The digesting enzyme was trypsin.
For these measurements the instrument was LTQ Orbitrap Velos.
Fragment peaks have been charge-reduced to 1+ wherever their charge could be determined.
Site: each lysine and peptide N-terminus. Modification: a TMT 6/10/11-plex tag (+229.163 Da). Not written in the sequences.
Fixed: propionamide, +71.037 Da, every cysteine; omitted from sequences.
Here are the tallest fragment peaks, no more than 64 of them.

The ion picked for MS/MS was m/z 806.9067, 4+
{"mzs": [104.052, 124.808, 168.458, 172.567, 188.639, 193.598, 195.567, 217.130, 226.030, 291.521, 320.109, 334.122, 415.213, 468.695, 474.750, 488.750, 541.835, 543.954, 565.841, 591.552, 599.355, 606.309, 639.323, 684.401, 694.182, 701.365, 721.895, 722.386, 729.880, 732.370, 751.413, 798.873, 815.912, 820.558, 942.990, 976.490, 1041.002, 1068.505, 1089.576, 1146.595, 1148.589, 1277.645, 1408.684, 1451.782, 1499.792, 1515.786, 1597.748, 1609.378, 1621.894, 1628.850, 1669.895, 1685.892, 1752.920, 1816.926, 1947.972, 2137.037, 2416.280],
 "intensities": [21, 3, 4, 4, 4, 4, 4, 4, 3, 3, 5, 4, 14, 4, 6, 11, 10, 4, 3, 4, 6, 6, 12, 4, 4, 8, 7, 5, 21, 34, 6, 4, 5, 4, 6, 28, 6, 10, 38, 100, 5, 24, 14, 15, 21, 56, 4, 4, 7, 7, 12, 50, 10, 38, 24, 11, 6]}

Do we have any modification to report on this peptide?
Yes, specifically oxidation on M18.

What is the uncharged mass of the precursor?
Take the m/z, subtract 1.00728, multiply what remains by 4, and you get 3223.598 Da.

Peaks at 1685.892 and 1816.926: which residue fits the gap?
A difference of 131.034 is observed; it matches methionine (M), residue mass 131.040.

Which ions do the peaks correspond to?
- y1++ +K, 188.639
- y3 +SK, 820.558
- y5++ +FD, 541.835
- y6++ +D, 599.355
- y8++ +GM(ox), 701.365
- y9++ +G, 729.880
- y10 +G, 1515.786
- y11 +L, 1628.850
- y12 +G, 1685.892
- y13 +M, 1816.926
- y13+++, 606.309
- y14 +M, 1947.972
- y16++ +GM, 1068.505
- b5, 732.370
- b7 +PF, 976.490
- b8 +L, 1089.576
- b9 +G, 1146.595
- b10 +M, 1277.645
- b11 +M, 1408.684
- y10-CH4SO, 1451.782
- y12-CH4SO, 1621.894
- y13-CH4SO, 1752.920
- GMM internal, 320.109
- M immonium, 104.052

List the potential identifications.
TGQTDPFLGMMMGLGGGM(ox)DFDSKK 0.90; or TGQTDPFLGMMM(ox)GLGGGMDFDSKK 0.10
Same sequence; the site is what is uncertain.

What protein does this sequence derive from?
NAD-dependent protein deacetylase sirtuin-2 (Sirt2, Q8VDQ8), residues 290 to 313.